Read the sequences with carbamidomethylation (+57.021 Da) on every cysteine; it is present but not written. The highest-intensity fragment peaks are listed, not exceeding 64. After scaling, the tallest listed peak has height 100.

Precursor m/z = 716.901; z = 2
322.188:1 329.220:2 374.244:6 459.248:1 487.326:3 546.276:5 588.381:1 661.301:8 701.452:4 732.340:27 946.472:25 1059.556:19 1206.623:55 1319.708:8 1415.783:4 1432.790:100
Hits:
- LIFLK(+86.04)ADSHFR - 90%
Chemical formula: C68H105N17O17
Calculated mass: 1431.7874 Da
Explained intensity: 97%
Cleavages seen: 9 of 10
Neutral mass: 1431.787 Da
Residues whose order the peaks leave open: F10-R11
Fragment annotation:
  322.19 y2
  459.25 y3
  546.28 y4
  661.30 y5
  732.34 y6
  946.47 y7
  1059.56 y8
  1206.62 y9
  1319.71 y10
  374.24 b3
  487.33 b4
  701.45 b5
  1432.79 p

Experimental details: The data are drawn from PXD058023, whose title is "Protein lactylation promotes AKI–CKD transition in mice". The material is from Mus musculus. Conditions of this sample: material: kidney. Peptides were generated by digestion with trypsin. Instrument | timsTOF Pro. Fragments with a clear isotope pattern were recalculated as singly charged ions.